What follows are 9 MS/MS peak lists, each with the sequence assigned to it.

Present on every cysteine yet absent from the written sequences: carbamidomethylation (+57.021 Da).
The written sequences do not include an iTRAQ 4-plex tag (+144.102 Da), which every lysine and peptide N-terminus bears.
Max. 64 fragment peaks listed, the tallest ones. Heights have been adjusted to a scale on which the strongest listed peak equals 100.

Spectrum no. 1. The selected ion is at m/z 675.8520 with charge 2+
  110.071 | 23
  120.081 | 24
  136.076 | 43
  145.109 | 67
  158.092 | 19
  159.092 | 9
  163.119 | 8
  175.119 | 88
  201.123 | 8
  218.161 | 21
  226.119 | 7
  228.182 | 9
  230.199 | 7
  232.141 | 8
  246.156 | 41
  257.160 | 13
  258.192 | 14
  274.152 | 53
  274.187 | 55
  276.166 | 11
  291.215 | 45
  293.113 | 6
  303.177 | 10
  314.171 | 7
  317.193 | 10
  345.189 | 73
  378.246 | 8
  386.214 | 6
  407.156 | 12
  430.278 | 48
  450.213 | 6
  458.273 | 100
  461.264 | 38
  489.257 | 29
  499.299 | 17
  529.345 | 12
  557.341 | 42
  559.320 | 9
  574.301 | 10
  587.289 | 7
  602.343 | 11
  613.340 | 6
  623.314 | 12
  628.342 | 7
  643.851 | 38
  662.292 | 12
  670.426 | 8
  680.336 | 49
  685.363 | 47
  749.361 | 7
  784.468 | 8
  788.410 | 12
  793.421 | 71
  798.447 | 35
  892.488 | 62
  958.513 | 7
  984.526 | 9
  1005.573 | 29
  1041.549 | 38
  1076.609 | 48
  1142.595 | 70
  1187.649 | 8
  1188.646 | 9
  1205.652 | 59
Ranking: {"TGWIGELGAM(ox)R": 0.99}
Modified residues: oxidation on M10 | Precursor error: +0.8 ppm | Explained intensity: 33% | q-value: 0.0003
Ions assigned:
y1 175.119
y4 450.213
y7 749.361
b1 246.156
b2 303.177
b3 489.257
b4 602.343
b6 788.410
b8 958.513
y1-NH3 158.092
y4-CH4SO 386.214
y5-CH4SO 499.299
y6-CH4SO 628.342
y7-CH4SO 685.363
y8-CH4SO 798.447
y9-CH4SO 984.526
y10-CH4SO 1041.549
a1 218.161
a3 461.264
precursor-CH4SO^2+ 643.851
immonium W 159.092
cleaved tag 145.109

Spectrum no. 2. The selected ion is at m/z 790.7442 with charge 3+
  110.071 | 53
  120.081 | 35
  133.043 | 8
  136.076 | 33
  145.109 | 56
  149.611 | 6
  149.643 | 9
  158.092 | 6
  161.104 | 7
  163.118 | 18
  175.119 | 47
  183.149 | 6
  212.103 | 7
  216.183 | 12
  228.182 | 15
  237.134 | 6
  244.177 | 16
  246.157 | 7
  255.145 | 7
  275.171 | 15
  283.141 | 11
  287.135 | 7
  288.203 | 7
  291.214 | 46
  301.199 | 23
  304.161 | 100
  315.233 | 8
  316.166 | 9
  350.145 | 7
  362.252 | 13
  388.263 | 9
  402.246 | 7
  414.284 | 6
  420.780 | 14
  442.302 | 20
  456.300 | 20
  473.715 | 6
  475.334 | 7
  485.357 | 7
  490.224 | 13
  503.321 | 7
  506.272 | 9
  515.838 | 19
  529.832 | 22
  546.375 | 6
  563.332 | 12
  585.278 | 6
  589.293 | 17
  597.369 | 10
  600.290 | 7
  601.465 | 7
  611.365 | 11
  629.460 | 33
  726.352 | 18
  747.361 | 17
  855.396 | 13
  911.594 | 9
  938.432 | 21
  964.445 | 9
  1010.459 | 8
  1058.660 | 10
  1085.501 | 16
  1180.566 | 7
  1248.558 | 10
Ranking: {"VLKPGGAFYFM(ox)EHVADER": 0.99}
Modified residues: oxidation on M11 | Precursor error: +1.1 ppm | Explained intensity: 62% | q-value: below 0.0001
Ions assigned:
y1 175.119
y2 304.161
y4 490.224
y5 589.293
y6 726.352
y7 855.396
b1 244.177
b3 629.460
b3^2+ 315.233
b6^2+ 420.780
b7 911.594
b7^2+ 456.300
b8 1058.660
b8^2+ 529.832
b9^2+ 611.365
y1-NH3 158.092
y2-NH3 287.135
y8-CH4SO 938.432
y9-CH4SO 1085.501
y10-CH4SO 1248.558
a1 216.183
a3 601.465
int(PGG) 212.103
int(HV) 237.134
int(PGGA) 283.141
immonium H 110.071
immonium F 120.081
immonium Y 136.076
cleaved tag 145.109

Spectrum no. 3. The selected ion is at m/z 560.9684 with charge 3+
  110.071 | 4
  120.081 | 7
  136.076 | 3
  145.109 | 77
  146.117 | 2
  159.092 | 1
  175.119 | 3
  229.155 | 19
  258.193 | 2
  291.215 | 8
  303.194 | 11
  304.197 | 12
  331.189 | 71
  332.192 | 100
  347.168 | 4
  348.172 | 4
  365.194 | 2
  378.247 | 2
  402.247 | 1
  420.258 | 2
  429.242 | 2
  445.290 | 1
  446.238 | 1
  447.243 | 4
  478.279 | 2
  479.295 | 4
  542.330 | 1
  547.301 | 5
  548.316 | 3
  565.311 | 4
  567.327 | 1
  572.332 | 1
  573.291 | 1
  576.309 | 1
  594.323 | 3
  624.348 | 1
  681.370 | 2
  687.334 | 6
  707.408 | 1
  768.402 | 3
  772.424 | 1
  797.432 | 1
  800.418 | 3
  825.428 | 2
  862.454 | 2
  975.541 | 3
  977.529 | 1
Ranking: {"NWQGGILSGGFEK": 0.85}
Modified residues: only the fixed ones | Precursor error: -2.4 ppm | Explained intensity: 29% | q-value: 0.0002
Ions assigned:
y1 291.215
y2 420.258
y3 567.327
y4 624.348
y5 681.370
y6 768.402
b3 573.291
b5 687.334
b6 800.418
y2-H2O 402.247
a6 772.424
immonium F 120.081
immonium W 159.092
cleaved tag 145.109

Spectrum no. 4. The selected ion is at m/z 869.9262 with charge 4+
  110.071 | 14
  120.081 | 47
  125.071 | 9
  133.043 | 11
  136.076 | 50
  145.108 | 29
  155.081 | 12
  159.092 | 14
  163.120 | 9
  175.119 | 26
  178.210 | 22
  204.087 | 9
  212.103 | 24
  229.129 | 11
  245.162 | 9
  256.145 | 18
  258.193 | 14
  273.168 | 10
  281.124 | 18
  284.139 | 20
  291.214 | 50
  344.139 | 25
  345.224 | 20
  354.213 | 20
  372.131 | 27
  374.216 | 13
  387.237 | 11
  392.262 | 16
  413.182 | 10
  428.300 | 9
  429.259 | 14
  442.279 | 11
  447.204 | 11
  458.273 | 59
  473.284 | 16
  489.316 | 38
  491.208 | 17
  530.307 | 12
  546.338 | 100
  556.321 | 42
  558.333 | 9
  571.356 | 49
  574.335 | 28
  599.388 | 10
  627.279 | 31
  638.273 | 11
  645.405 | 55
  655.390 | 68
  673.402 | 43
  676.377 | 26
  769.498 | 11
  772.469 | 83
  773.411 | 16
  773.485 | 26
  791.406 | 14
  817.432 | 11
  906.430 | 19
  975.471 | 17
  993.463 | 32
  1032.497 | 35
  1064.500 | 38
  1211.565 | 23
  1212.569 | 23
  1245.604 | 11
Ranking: {"IEAISDSDGVNYPWYGNTTETCTIVGPTK": 0.90}
Modified residues: only the fixed ones | Precursor error: +1.7 ppm | Explained intensity: 38% | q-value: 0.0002
Ions assigned:
y1 291.214
y2 392.262
y3 489.316
y3^2+ 245.162
y4 546.338
y5 645.405
b1 258.193
b2 387.237
b3 458.273
b4 571.356
b6 773.411
b8 975.471
b9 1032.497
b11 1245.604
int(YPW) 447.204
immonium C(cam) 133.043
immonium Y 136.076
immonium W 159.092
cleaved tag 145.108

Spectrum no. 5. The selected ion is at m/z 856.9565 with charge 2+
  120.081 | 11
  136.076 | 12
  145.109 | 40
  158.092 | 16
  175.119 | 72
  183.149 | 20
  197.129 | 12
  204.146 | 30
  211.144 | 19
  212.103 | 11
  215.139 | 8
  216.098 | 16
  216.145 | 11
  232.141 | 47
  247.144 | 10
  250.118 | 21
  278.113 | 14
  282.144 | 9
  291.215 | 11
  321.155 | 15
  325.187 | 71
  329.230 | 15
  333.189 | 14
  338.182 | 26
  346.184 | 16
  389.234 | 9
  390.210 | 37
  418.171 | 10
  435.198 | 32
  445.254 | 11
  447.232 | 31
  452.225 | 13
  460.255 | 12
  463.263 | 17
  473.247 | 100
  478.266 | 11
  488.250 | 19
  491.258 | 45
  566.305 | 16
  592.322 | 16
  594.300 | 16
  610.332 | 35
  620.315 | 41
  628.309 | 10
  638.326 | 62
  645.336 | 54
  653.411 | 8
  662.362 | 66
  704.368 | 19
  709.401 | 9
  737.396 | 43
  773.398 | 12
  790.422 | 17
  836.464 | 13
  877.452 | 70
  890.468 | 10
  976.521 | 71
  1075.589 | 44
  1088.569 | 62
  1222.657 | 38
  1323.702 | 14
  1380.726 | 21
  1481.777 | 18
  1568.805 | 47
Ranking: {"STGTFVVSQPLNYR": 0.99}
Modified residues: only the fixed ones | Precursor error: -1.8 ppm | Explained intensity: 78% | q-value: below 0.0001
Ions assigned:
y1 175.119
y2 338.182
y3 452.225
y5 662.362
y6 790.422
y7 877.452
y8 976.521
y9 1075.589
y10 1222.657
y11 1323.702
y12 1380.726
y13 1481.777
b1 232.141
b2 333.189
b3 390.210
b4 491.258
b5 638.326
b6 737.396
b7 836.464
y1-NH3 158.092
y2-NH3 321.155
y3-NH3 435.198
y5-NH3 645.336
y6-NH3 773.398
b4-H2O 473.247
b5-H2O 620.315
a1 204.146
a4 463.263
a5 610.332
a6 709.401
int(PL-CO) 183.149
int(PL) 211.144
int(SQ) 216.098
int(FV) 247.144
int(NY-CO) 250.118
int(NY) 278.113
int(PLN) 325.187
int(PLNY) 488.250
immonium F 120.081
immonium Y 136.076
cleaved tag 145.109

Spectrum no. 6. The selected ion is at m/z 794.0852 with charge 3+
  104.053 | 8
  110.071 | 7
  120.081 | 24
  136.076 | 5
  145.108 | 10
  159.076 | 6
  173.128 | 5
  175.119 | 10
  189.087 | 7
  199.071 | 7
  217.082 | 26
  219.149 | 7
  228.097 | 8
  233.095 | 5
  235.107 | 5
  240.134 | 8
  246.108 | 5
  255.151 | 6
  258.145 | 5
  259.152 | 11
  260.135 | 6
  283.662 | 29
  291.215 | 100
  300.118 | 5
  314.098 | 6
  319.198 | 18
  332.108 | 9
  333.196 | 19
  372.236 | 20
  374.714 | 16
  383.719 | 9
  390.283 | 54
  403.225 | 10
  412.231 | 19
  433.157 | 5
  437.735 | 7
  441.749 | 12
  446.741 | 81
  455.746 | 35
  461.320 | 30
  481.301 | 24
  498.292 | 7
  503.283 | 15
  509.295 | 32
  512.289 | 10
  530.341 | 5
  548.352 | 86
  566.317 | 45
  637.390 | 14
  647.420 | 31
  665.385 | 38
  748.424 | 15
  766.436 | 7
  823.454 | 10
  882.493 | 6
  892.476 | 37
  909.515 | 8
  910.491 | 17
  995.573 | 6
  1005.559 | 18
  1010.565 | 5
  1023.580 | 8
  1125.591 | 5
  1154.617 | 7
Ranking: {"NLHGVTGSLMTDTDFVSAVK": 0.99}
Modified residues: only the fixed ones | Precursor error: -0.4 ppm | Explained intensity: 91% | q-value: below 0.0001
Ions assigned:
y1 291.215
y2 390.283
y3 461.320
y4 548.352
y5 647.420
y7 909.515
y8 1010.565
y9 1125.591
b1 259.152
b2 372.236
b3 509.295
b3^2+ 255.151
b4 566.317
b4^2+ 283.662
b5 665.385
b5^2+ 333.196
b6 766.436
b6^2+ 383.719
b7 823.454
b7^2+ 412.231
b8 910.491
b8^2+ 455.746
b9^2+ 512.289
b10 1154.617
y4-H2O 530.341
b6-H2O 748.424
b6-H2O^2+ 374.714
b7-H2O^2+ 403.225
b8-H2O 892.476
b8-H2O^2+ 446.741
b9-H2O 1005.559
b9-H2O^2+ 503.283
a3 481.301
a5 637.390
a8 882.493
int(TG) 159.076
int(TD-CO) 189.087
int(TD-H2O) 199.071
int(TD) 217.082
int(TGS-H2O) 228.097
int(MT) 233.095
int(GVT-H2O) 240.134
int(TGS) 246.108
int(GVT) 258.145
int(DTD-H2O) 314.098
int(DTD) 332.108
int(TDTD) 433.157
immonium M 104.053
immonium H 110.071
immonium F 120.081
cleaved tag 145.108

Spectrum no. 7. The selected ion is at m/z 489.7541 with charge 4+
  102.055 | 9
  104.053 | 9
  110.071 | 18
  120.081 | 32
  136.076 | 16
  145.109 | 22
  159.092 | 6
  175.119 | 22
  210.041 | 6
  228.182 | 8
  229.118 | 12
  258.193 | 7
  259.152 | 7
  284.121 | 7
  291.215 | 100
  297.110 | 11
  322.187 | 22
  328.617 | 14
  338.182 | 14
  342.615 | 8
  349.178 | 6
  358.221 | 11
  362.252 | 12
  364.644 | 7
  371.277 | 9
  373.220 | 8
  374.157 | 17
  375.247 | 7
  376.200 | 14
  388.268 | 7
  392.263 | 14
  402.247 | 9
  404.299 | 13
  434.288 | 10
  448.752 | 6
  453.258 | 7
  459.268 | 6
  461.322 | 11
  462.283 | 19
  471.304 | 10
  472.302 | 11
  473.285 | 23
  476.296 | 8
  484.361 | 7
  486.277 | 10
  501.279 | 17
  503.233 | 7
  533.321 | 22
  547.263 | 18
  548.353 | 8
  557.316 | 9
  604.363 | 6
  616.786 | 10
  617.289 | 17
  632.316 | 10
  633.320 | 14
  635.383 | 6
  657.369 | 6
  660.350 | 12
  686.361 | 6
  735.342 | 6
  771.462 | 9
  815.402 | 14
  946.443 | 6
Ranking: {"NVQAEEMVEFSSGLK": 0.99}
Modified residues: only the fixed ones | Precursor error: -2.1 ppm | Explained intensity: 34% | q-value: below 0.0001
Ions assigned:
y1 291.215
y2 404.299
y3 461.322
y4 548.353
y5 635.383
b1 259.152
b2 358.221
b3 486.277
b4 557.316
b5 686.361
b6 815.402
b7 946.443
immonium E 102.055
immonium M 104.053
immonium F 120.081
cleaved tag 145.109

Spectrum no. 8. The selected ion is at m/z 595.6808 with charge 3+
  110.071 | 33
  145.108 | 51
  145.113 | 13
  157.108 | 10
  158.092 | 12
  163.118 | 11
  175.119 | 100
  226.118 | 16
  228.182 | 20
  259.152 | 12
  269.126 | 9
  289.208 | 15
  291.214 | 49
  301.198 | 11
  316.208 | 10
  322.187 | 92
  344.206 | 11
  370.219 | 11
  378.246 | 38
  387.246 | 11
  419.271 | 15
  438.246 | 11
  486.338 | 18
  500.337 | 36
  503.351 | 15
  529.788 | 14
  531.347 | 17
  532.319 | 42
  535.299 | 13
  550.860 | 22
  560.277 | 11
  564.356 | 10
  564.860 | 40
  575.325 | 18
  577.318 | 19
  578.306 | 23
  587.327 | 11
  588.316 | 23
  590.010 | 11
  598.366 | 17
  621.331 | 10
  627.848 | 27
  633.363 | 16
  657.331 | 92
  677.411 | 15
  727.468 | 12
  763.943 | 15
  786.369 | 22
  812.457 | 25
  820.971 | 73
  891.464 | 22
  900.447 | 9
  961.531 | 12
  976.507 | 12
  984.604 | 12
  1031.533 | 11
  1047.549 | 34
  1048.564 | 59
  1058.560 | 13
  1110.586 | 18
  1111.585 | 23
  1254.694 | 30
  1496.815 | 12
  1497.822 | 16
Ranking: {"NKPVKEPQQER": 0.99}
Modified residues: only the fixed ones | Precursor error: -3.6 ppm | Explained intensity: 38% | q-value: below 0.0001
Ions assigned:
y1 175.119
y4 560.277
y5 657.331
y6 786.369
y7 1058.560
y7^2+ 529.788
y9 1254.694
y9^2+ 627.848
y10^2+ 763.943
b1 259.152
b2 531.347
b4 727.468
b5^2+ 500.337
b6^2+ 564.860
b8^2+ 677.411
y1-H2O 157.108
y1-NH3 158.092
a2 503.351
precursor-NH3^3+ 590.010
int(PVKE) 598.366
cleaved tag 145.108

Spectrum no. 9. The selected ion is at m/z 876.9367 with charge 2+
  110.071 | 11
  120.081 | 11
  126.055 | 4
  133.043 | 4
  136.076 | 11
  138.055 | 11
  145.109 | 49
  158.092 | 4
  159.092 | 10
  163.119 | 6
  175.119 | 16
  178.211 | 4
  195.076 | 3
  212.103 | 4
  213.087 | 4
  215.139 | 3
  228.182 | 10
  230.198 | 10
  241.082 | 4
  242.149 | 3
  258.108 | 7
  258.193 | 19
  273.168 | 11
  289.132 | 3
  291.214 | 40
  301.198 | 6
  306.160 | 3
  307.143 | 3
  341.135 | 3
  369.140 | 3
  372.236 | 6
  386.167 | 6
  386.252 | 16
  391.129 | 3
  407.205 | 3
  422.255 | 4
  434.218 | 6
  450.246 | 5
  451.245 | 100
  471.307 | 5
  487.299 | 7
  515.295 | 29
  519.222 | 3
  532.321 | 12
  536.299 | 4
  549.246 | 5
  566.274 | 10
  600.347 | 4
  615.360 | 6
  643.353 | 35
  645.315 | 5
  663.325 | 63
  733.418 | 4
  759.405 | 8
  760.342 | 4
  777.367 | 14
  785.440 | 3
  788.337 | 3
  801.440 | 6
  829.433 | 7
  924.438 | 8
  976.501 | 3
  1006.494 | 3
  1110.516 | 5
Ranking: {"LQEQWFNPDCK": 0.99}
Modified residues: only the fixed ones | Precursor error: +2.5 ppm | Explained intensity: 72% | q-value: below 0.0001
Ions assigned:
y1 291.214
y2 451.245
y3 566.274
y4 663.325
y5 777.367
y6 924.438
y7 1110.516
b1 258.193
b2 386.252
b3 515.295
b4 643.353
b5 829.433
b6 976.501
y2-NH3 434.218
y3-NH3 549.246
y4-H2O 645.315
y5-NH3 760.342
a1 230.198
a3 487.299
a4 615.360
a5 801.440
int(NP) 212.103
int(PD) 213.087
int(QE) 258.108
int(QEQ) 386.167
immonium F 120.081
immonium C(cam) 133.043
immonium W 159.092
cleaved tag 145.109

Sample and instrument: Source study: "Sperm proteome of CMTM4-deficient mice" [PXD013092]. organism=Mus musculus. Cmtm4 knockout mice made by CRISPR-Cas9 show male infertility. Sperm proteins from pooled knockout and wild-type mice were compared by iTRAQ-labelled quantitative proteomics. Recorded for this sample: material: sperm; itraq mix: Cmtm4 knockout and wild type. Protease for the digest: trypsin. The instrument was Q Exactive.